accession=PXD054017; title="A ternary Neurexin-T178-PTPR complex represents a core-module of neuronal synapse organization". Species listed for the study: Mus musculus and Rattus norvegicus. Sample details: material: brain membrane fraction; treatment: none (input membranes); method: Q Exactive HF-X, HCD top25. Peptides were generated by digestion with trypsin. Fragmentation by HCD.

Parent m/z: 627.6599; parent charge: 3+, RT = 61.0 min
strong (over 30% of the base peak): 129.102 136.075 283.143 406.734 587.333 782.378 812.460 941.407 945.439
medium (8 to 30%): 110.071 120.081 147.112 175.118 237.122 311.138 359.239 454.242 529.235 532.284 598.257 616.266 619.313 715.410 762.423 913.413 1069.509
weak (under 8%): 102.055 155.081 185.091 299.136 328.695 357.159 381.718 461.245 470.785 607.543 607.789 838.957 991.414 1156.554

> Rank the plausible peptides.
{"REQDSPPMKPGALDAIR": "very high, 99%"}

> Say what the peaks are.
102.055	immonium E
155.081	int PG
175.118	y1
185.091	int SP
357.159	b6 2+
359.239	y3
406.734	y8 2+
454.242	int PPMK
470.785	y9 2+
529.235	b4
598.257	b5-H2O
616.266	b5
715.410	y7
812.460	y8
913.413	a8
941.407	b8
1069.509	b9
Probable co-eluting peptide: FYYYSAASQR, charge 2, m/z 628.29; its peaks: b2 311.138, y4 461.245, y5 532.284, y6 619.313, y7 782.378, y8 945.439